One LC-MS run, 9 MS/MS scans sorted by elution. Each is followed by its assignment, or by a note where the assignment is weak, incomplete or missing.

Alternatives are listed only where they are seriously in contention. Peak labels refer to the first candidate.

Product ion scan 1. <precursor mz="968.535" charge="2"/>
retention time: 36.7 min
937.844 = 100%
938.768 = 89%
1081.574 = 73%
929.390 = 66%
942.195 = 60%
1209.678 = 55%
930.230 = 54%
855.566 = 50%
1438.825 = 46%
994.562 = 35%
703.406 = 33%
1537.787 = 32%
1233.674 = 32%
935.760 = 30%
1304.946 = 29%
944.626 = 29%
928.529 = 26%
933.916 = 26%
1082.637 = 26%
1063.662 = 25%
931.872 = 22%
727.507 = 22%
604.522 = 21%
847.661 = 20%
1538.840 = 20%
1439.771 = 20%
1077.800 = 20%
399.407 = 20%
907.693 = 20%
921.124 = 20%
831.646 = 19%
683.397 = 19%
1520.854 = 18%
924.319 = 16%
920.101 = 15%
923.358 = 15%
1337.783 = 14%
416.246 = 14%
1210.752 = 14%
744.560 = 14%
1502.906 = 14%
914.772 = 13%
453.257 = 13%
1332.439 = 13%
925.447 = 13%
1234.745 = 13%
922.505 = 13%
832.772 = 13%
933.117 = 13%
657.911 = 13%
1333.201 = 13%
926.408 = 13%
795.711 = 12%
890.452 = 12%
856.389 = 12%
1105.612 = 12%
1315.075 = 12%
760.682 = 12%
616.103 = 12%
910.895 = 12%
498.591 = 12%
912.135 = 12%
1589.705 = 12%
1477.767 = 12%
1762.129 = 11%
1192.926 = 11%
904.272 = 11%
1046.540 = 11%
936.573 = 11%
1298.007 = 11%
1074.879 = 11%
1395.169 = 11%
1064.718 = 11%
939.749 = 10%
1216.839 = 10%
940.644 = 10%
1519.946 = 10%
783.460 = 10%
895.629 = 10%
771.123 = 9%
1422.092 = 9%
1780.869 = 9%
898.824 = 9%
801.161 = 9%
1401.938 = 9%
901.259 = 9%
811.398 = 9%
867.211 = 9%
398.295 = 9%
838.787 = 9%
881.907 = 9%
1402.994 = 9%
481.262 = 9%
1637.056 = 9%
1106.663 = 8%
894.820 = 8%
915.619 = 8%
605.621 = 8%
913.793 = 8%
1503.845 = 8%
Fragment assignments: {"y7": 703.406, "y8^2": 416.246, "y9": 994.562, "y10": 1081.574, "y11": 1209.678, "y12": 1337.783, "y13": 1438.825, "y14": 1537.787, "b9": 1105.612, "b10": 1233.674, "b13": 1520.854, "b4-NH3": 481.262, "b11-H2O^2": 657.911, "b13-H2O": 1502.906, "b13-NH3": 1503.845}
Candidate: [Acetyl]-SIRVTQKSYKVSTSGPR, probable, 90%
PTMs: acetylation on the N-terminus; Cleavages seen: 9 of 16; From protein: Keratin, type II cytoskeletal 8 (KRT8, P05787)

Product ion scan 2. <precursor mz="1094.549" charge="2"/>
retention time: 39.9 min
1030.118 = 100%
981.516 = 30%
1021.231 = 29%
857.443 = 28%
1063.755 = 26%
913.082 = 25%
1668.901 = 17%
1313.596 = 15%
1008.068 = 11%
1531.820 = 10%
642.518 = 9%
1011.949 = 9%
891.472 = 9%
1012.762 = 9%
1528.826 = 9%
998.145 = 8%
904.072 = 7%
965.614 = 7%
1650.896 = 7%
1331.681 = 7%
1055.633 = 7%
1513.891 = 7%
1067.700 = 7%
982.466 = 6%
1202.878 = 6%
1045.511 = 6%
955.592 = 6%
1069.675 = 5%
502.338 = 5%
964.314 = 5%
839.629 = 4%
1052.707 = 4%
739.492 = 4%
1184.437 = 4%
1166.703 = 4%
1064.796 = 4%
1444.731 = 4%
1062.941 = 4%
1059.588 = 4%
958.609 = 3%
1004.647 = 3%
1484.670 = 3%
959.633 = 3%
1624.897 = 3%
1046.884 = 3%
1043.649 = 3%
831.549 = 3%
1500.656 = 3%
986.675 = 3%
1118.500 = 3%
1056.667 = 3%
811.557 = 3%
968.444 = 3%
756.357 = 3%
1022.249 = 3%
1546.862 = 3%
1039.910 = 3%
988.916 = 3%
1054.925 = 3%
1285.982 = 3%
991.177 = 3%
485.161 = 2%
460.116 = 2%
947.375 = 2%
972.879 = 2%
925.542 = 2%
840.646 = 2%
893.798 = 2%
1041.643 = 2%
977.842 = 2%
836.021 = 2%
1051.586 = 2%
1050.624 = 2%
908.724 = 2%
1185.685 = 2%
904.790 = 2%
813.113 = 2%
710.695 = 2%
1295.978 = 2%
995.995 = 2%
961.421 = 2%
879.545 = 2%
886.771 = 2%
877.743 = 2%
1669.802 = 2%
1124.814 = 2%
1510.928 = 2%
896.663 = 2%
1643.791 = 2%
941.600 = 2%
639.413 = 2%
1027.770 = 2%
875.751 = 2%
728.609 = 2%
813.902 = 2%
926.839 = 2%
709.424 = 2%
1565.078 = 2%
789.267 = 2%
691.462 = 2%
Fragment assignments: {"y13": 1444.731, "y14": 1531.820, "y15": 1668.901, "y17^2": 981.516, "b7": 857.443, "b11": 1331.681, "b14": 1643.791, "y9-H2O": 968.444, "y15-H2O": 1650.896, "b11-H2O": 1313.596, "b14-NH3^2": 813.902, "b15-H2O^2": 891.472}
Candidate: EPHRHSIFTPETNPRAGLE, probable, 90%
PTMs: none; Cleavages seen: 7 of 18; From protein: Plasminogen (PLG, P00747)

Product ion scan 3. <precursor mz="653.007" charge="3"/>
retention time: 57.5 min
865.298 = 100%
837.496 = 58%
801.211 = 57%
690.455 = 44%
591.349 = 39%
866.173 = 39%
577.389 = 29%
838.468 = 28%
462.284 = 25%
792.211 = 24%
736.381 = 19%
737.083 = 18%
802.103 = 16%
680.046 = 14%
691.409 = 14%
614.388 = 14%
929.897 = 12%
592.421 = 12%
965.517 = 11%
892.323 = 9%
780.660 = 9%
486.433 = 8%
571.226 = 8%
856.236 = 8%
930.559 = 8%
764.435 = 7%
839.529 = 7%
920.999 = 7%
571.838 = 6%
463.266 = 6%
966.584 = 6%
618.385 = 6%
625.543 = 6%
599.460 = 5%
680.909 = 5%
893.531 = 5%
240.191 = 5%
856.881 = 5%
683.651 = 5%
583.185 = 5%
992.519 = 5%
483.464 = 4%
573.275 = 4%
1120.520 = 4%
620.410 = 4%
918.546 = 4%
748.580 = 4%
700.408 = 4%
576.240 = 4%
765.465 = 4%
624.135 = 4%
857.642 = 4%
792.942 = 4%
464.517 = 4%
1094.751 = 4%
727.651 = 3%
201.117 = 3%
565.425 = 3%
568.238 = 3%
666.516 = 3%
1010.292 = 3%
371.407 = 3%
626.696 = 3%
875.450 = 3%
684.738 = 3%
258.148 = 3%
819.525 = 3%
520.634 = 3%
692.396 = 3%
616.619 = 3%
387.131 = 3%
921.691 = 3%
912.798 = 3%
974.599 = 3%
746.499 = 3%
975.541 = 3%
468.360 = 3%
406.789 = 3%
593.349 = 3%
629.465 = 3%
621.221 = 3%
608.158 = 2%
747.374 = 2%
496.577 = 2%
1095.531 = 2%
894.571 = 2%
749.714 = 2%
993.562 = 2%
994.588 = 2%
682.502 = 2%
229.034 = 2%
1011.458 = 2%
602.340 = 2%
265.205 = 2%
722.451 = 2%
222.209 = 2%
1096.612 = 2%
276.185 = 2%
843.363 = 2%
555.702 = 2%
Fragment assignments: nothing assigned
Candidate: not identified

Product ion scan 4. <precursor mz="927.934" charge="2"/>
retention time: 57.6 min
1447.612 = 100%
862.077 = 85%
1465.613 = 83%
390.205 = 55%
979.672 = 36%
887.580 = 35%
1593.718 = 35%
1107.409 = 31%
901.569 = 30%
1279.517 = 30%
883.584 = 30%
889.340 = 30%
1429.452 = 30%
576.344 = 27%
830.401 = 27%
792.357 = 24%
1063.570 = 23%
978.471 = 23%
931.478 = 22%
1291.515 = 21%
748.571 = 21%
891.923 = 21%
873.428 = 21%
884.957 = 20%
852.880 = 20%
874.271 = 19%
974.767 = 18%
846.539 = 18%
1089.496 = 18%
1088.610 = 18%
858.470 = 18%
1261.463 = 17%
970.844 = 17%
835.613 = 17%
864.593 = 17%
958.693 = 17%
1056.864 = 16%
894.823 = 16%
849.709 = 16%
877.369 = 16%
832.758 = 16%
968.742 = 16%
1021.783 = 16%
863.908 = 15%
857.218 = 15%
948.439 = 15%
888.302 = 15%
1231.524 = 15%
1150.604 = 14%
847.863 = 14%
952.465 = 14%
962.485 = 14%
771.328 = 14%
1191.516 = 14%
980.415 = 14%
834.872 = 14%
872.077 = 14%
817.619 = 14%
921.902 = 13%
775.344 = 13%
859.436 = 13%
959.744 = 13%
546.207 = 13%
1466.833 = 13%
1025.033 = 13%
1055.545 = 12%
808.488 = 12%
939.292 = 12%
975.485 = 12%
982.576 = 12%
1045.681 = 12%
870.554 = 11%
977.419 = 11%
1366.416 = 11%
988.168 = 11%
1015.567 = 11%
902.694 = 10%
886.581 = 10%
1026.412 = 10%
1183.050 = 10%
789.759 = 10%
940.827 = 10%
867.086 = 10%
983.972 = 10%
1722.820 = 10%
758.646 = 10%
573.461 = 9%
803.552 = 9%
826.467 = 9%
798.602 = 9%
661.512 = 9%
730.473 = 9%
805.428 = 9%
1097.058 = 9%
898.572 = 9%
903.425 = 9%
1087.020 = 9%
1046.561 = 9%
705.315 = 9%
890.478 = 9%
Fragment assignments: {"y3": 390.205, "y6": 705.315, "y7": 792.357, "y10": 1107.409, "y12": 1291.515, "y15^2": 834.872, "b9": 948.439, "b12": 1279.517, "b14": 1465.613, "b15": 1593.718, "b16": 1722.820, "y7-NH3": 775.344, "y8-H2O": 889.340, "y10-H2O": 1089.496, "b8-H2O": 859.436, "b14-H2O": 1447.612, "b16-H2O^2": 852.880}
Candidate: ADITYAIEADSESVKEN, secure, 99%
PTMs: none; Cleavages seen: 10 of 16; From protein: Protocadherin Fat 1 (FAT1, Q14517)

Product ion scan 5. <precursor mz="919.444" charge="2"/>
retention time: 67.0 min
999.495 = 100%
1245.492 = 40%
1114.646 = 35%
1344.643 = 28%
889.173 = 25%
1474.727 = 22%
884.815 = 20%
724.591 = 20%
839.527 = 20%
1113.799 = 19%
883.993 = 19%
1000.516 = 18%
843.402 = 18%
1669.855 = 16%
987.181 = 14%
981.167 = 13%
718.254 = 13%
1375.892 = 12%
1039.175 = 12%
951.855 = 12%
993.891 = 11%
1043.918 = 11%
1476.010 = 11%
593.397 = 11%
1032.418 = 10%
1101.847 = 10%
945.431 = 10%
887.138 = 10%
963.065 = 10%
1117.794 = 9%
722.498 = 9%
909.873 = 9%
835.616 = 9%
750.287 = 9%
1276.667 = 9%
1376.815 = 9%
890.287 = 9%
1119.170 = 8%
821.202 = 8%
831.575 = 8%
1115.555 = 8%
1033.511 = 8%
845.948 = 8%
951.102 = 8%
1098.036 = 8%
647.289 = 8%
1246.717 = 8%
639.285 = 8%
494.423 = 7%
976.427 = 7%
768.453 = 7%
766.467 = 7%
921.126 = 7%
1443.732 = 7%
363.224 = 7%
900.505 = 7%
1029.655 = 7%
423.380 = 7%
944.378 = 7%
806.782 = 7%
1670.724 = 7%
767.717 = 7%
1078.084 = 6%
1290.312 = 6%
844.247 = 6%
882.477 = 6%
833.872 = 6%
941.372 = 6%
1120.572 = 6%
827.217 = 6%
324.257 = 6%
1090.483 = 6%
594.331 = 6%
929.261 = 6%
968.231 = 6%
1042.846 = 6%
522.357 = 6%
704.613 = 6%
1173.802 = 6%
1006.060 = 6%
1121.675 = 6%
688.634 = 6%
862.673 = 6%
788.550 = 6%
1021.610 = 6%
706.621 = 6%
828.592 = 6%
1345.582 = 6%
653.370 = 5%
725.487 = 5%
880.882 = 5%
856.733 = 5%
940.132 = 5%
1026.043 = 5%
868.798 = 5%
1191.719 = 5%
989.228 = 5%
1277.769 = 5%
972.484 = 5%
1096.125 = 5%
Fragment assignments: {"y5": 647.289, "y9": 999.495, "y12": 1344.643, "y13": 1443.732, "y15": 1669.855, "b11": 1120.572}
Candidate: APPEVVMDPALAAQYEH, probable, 90%
PTMs: none; Cleavages seen: 6 of 16; From protein: GTP-binding nuclear protein Ran (RAN, P62826)

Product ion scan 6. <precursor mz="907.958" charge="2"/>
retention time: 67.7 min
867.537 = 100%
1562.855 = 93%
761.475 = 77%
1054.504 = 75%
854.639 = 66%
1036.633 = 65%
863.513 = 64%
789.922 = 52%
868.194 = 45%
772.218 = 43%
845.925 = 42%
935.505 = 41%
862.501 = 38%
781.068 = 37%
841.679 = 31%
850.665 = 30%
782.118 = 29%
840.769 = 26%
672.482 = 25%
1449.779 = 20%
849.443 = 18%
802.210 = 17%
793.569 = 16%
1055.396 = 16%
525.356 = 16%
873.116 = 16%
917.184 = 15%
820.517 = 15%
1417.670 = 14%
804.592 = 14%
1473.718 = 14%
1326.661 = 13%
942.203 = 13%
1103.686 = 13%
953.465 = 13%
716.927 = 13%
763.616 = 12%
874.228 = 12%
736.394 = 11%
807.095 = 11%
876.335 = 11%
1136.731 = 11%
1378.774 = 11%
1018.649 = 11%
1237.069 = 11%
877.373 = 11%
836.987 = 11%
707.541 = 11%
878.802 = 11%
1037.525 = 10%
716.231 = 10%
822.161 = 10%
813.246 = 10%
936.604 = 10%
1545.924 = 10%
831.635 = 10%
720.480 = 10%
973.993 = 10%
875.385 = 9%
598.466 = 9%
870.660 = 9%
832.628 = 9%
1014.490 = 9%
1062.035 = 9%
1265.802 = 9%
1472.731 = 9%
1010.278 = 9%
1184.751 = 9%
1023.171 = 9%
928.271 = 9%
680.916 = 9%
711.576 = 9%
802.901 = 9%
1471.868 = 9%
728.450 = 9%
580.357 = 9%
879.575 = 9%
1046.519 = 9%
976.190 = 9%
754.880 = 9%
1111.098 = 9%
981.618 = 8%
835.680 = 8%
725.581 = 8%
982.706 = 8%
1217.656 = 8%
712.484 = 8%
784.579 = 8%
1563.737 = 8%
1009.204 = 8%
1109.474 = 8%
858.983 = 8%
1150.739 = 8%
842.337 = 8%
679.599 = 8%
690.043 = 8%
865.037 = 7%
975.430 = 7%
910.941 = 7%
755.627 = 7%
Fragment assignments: {"y11": 1217.656, "y14": 1562.855, "b8": 953.465, "b9": 1054.504, "b12": 1378.774, "b13": 1449.779, "b14^2": 789.922, "b8-H2O": 935.505, "b9-NH3": 1037.525}
Candidate: DHPTFNKITPNLAEFA, probable, 90%
PTMs: none; Cleavages seen: 7 of 15; From protein: Alpha-1-antitrypsin (SERPINA1, P01009)

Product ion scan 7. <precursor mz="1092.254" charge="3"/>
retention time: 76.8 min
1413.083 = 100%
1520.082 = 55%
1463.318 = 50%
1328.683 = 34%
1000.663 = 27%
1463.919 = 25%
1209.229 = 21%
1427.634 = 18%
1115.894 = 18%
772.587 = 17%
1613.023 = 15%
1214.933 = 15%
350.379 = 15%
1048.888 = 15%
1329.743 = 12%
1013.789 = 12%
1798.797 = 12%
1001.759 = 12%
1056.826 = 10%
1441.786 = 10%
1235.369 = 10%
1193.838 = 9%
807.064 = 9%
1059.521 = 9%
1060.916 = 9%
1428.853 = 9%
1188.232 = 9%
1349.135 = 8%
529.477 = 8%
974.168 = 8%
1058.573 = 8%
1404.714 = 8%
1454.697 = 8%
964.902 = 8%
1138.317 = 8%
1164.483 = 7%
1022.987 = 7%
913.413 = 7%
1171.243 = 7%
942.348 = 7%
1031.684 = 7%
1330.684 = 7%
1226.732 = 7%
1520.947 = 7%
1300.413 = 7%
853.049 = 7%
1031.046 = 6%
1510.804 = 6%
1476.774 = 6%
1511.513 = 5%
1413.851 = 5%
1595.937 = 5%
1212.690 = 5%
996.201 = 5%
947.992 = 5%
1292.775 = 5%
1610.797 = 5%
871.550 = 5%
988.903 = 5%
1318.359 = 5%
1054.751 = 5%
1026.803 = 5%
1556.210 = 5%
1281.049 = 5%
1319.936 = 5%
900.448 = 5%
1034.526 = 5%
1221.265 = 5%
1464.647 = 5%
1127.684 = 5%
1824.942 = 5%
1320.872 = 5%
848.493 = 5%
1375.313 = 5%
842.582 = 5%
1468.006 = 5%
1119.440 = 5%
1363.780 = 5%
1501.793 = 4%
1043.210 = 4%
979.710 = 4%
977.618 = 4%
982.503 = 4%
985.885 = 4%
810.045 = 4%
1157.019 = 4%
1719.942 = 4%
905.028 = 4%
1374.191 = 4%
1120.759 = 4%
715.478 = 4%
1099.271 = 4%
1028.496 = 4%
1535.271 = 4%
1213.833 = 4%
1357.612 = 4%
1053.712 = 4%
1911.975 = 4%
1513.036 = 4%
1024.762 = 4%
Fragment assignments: nothing assigned
Candidate: unidentified

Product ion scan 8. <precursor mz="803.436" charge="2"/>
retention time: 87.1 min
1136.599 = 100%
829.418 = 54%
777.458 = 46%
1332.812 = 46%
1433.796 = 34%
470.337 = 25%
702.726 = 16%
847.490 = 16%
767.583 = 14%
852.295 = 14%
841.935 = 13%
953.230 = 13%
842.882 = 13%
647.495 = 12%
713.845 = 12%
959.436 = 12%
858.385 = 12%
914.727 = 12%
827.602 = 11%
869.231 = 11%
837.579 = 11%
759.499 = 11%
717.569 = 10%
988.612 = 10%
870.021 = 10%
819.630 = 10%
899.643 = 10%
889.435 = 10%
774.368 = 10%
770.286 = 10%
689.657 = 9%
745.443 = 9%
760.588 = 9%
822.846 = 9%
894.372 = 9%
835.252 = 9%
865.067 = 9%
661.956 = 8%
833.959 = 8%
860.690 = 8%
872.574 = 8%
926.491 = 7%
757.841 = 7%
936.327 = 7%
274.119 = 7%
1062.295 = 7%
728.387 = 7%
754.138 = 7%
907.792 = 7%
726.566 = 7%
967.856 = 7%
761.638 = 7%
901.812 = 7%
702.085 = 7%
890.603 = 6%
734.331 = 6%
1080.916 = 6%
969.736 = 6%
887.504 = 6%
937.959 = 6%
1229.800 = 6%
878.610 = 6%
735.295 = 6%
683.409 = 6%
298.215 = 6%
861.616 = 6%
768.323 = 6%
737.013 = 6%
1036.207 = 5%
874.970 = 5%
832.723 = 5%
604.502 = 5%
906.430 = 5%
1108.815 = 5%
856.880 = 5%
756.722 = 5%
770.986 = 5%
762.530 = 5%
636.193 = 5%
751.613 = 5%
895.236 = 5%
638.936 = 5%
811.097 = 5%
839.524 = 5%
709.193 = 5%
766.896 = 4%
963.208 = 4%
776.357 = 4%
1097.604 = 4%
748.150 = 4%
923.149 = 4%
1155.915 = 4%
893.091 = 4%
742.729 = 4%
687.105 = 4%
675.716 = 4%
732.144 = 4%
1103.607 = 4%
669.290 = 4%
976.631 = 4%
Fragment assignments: {"y8": 777.458, "b7": 829.418, "b8": 926.491, "b10": 1136.599, "b13": 1433.796}
Candidate: [Gln->pyro-Glu]-QGLYDRLPPLPVTPG, probable, 90%
PTMs: cyclisation to pyroglutamate on the N-terminus; Cleavages seen: 4 of 14; From protein: Synaptic vesicle membrane protein VAT-1 homolog (VAT1, Q99536)

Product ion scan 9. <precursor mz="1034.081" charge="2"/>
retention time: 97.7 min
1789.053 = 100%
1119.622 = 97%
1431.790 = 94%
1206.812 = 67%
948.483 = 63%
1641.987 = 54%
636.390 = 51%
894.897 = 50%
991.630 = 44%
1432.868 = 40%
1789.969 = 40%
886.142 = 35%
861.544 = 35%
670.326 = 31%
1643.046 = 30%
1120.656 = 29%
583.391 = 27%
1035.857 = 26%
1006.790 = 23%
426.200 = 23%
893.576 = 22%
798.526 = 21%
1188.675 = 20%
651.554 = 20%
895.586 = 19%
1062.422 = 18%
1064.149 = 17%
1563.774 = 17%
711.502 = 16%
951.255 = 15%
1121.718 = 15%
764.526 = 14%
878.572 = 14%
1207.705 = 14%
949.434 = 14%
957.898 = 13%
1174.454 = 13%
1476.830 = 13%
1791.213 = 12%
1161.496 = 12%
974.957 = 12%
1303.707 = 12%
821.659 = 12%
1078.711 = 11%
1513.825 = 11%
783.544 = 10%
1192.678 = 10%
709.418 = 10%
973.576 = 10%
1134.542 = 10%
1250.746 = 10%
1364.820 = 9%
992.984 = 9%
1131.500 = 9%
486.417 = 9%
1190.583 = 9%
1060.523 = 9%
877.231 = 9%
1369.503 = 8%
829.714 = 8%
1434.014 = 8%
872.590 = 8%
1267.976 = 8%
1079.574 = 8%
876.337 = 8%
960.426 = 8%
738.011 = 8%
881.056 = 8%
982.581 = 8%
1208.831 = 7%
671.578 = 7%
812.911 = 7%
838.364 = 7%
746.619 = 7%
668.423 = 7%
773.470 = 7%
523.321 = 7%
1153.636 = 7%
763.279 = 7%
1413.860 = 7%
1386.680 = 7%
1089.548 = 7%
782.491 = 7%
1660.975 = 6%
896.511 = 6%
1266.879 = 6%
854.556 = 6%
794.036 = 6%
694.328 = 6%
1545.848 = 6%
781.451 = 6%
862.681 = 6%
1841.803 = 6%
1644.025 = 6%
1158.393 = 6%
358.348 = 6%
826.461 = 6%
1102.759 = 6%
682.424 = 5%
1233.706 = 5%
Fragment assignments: {"y3": 426.200, "y8": 948.483, "y11": 1303.707, "b5": 523.321, "b14": 1431.790, "b16": 1641.987, "b17": 1789.053, "b12-H2O": 1188.675, "b14-H2O": 1413.860}
Candidate: KPSPLGALELLSPQPLFPY, uncertain, 45%

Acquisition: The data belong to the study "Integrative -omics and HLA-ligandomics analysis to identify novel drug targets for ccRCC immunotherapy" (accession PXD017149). The sample was taken from Homo sapiens. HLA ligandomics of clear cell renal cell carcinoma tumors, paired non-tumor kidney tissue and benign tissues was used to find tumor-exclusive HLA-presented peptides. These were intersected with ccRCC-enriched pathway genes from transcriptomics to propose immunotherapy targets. The sample: material: tumor tissue; clinical group: clear cell renal cell carcinoma; extract: HLA class II peptides (Tü39 and L243 immunoprecipitation). Peptides analyzed as is, no protease digest. MS instrument: LTQ Orbitrap | fragmentation: CID.